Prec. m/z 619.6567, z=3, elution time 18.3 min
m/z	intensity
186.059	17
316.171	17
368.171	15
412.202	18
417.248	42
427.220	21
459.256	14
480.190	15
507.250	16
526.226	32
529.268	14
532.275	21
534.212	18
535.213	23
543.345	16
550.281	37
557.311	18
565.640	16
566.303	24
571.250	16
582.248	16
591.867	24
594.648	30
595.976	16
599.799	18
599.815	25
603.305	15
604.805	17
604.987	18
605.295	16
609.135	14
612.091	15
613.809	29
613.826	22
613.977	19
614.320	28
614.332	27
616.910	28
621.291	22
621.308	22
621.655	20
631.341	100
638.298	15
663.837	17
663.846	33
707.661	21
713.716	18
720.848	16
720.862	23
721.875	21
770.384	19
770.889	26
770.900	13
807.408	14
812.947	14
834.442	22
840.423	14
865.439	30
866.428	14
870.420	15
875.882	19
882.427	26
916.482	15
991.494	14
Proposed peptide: KDGPGGKEATWVVDVKNG
Assignment confidence: 90%
Formula: C81H129N23O27; Backbone bonds with an ion: 8 of 17; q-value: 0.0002
Annotation: y6++ (316.171), b9-NH3++ (412.202), y4 (417.248), y5 (532.275), b12-H2O++ (604.805), b12-NH3++ (605.295), b12++ (613.809), precursor-NH3+++ (613.977), y6-NH3 (614.320), y6 (631.341), b14++ (720.862), y14-NH3++ (721.875), b15++ (770.384), b15++ 13C (770.889), y16++ (807.408), b16++ (834.442), b9 (840.423), y8 (916.482)

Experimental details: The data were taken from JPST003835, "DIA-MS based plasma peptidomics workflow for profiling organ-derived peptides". Taxon: Mus musculus. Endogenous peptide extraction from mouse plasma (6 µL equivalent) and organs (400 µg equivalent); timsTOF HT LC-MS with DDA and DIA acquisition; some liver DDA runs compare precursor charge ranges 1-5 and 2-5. Sample conditions: material: liver; extract: endogenous peptide extract. The peptides were measured without protease digestion. Data were collected on timsTOF HT.